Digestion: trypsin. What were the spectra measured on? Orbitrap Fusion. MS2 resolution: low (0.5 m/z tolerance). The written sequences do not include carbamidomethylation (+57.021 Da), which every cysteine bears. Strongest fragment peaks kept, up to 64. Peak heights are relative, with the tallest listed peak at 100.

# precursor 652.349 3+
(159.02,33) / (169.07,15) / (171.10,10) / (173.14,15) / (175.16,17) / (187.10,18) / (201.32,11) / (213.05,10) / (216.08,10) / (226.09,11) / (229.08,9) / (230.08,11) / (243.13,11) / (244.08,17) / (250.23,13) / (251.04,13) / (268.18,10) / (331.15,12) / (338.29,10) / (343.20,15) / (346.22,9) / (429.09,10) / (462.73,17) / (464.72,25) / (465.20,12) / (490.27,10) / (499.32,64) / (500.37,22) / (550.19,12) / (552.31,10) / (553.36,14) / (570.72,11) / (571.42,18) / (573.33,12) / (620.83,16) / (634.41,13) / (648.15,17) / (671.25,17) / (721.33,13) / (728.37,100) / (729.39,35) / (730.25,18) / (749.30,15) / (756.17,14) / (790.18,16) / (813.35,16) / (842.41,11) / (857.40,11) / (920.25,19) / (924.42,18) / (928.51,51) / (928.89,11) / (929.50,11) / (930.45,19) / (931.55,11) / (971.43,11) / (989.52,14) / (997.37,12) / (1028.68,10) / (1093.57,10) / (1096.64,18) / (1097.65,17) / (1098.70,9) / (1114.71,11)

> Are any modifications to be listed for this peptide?
No modifications to list.

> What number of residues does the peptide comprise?
18 amino acid residues.

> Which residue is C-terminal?
R = arginine.

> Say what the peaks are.
175.16: y1; 499.32: y4; 250.23: y4++; 728.37: y7; 243.13: b2; 553.36: b5; 226.09: b2-NH3; 1096.64: b10-H2O; 464.72: y9++ or b8++; 671.25: y6 or b13++; 928.51: y9 or b8; 500.37: y4 iso1; 729.39: y7 iso1

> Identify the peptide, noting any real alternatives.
{"KNPNVFLDVSIGGDPVQR": 0.99}

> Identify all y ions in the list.
y1, y4 and y7.

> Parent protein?
Peptidyl-prolyl cis-trans isomerase CYP63 (CYP63, Q9LY75), residues 5 to 22; the same sequence is also encoded elsewhere (other genes: 3).

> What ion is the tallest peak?
m/z 728.37 is due to y7, that is, the last 7 residues (GGDPVQR), charge 1+.